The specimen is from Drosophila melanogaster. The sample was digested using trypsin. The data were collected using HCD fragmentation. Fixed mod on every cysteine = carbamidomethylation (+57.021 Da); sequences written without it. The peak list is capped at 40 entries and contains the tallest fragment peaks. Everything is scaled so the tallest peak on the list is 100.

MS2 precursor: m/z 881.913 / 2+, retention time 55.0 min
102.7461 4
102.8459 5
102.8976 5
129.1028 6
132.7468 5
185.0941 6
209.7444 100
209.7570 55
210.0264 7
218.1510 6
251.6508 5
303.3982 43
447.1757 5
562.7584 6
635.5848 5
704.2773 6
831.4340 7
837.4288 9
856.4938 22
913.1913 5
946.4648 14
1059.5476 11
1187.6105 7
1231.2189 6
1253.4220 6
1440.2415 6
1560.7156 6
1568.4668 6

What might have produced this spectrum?
* TTDEEQIDQEREAAK (confidence 99%)

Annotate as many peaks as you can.
y1-H2O	129.10
b2-H2O	185.09
y2	218.15
b4	447.18
b6	704.28
y7	831.43
y8	946.46
y9	1059.55
y10	1187.61
y13	1560.72

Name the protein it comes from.
Mitoferrin (mfrn, Q9VAY3), residues 310 to 324.

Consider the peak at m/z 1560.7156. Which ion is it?
Ion y13 is the peak at m/z 1560.7156: the last 13 residues (DEEQIDQEREAAK), charge 1+.

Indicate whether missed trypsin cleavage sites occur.
1, after R11.

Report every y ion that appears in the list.
y2, y7, y8, y9, y10 and y13.